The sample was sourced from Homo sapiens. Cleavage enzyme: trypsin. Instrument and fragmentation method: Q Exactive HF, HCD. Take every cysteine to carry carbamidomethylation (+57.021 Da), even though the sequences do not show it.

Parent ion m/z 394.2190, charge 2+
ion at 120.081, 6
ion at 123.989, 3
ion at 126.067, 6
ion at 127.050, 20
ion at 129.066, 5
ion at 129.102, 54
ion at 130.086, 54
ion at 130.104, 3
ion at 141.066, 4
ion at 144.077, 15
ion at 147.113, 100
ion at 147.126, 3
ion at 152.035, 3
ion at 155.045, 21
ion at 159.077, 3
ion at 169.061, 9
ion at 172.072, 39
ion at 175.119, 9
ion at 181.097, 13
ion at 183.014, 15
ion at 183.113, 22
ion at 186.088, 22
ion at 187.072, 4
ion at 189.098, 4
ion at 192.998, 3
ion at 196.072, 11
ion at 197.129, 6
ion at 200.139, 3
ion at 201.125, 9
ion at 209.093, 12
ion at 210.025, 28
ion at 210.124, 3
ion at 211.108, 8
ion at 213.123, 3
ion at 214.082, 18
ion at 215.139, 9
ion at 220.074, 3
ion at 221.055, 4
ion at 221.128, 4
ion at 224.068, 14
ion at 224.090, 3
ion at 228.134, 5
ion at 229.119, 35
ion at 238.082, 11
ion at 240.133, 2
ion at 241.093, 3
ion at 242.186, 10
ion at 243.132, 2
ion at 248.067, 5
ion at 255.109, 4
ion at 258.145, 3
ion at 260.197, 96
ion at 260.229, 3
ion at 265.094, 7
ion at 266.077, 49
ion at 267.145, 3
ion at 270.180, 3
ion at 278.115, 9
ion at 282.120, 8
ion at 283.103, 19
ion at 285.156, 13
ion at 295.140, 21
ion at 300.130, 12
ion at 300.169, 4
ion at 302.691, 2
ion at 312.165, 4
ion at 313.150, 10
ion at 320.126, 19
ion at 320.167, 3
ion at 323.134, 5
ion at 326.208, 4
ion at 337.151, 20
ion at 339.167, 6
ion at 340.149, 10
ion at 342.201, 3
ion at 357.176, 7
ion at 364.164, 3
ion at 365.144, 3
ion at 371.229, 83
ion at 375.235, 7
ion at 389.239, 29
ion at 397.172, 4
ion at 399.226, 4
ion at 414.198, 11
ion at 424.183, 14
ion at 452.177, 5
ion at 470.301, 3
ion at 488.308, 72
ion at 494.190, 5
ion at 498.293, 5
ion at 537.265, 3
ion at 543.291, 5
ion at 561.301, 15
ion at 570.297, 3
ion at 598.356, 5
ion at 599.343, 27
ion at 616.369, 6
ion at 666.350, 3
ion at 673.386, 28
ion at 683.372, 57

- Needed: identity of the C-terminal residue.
  Residue: lysine (K).

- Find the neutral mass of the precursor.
  By the relation M = (m/z − 1.00728) × 2, M is 786.423 Da.

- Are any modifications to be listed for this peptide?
  No.

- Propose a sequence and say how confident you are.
  NGQVEIK
Estimated probability: 99%

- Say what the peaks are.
  y1-H2O	129.102
y1-NH3	130.086
y1-H2O iso1	130.104
a2	144.077
y1	147.113
b2-NH3	155.045
b2	172.072
int GQ	186.088
int QV-CO	200.139
int VE-CO	201.125
int VE-H2O	211.108
int EI-CO	215.139
int QV	228.134
int VE	229.119
y2-H2O	242.186
int EI	243.132
y2	260.197
b3-H2O	282.120
b3-NH3	283.103
int GQV	285.156
b3	300.130
int QVE-H2O	339.167
int VEI	342.201
int QVE	357.176
y3-H2O	371.229
y3	389.239
int GQVE	414.198
y4-H2O	470.301
y4	488.308
y5-H2O	598.356
y5-NH3	599.343
y5	616.369
y6	673.386

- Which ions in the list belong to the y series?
  y1, y2, y3, y4, y5 and y6.

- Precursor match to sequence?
  Referenced to the computed m/z of 394.2191, the error is -0.2 ppm.

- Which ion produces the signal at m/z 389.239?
  The annotation at m/z 389.239 is y3, which stands for the last 3 residues (EIK), charge 1+.